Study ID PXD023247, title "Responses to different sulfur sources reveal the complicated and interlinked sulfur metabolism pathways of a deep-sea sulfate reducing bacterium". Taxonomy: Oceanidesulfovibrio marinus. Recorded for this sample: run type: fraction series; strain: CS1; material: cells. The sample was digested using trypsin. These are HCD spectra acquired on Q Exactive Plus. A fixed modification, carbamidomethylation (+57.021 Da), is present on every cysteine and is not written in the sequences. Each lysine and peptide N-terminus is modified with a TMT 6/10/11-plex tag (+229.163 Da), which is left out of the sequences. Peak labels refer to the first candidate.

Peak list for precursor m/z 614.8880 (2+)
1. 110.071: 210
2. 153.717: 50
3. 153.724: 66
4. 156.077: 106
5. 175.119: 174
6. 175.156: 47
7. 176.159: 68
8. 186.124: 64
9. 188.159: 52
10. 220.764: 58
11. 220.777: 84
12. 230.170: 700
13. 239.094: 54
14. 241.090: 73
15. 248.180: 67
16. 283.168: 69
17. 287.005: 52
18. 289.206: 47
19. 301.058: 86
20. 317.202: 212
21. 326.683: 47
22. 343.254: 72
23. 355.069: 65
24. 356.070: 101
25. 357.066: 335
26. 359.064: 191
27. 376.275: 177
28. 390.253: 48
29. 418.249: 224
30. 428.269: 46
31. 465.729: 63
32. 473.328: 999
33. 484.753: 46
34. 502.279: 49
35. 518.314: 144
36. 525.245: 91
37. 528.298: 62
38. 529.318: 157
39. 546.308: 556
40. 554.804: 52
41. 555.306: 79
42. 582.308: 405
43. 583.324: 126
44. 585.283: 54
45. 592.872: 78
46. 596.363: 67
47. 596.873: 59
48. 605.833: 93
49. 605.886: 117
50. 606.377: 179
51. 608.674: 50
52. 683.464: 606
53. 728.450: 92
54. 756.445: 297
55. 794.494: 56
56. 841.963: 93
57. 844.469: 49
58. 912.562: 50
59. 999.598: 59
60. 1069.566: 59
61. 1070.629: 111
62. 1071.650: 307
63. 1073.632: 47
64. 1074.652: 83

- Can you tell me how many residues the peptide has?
  Peptide length = 7 residues.

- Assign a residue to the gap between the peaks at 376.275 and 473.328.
  The gap equals 97.053 and corresponds to proline (P), which has a residue mass of 97.053.

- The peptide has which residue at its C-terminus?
  Lysine, K.

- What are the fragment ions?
  230.170 (cleaved tag); 289.206 (a1); 317.202 (b1); 376.275 (y1); 390.253 (a2); 418.249 (b2); 473.328 (y2); 518.314 (a3); 528.298 (b3-H2O); 546.308 (b3); 605.886 (precursor-H2O++); 606.377 (precursor-NH3++); 683.464 (y4); 728.450 (a5); 756.445 (b5); 794.494 (y5-NH3); 912.562 (y6)

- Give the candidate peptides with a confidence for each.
  * STQPLPK (95%)

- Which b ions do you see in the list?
  b1, b2, b3 and b5.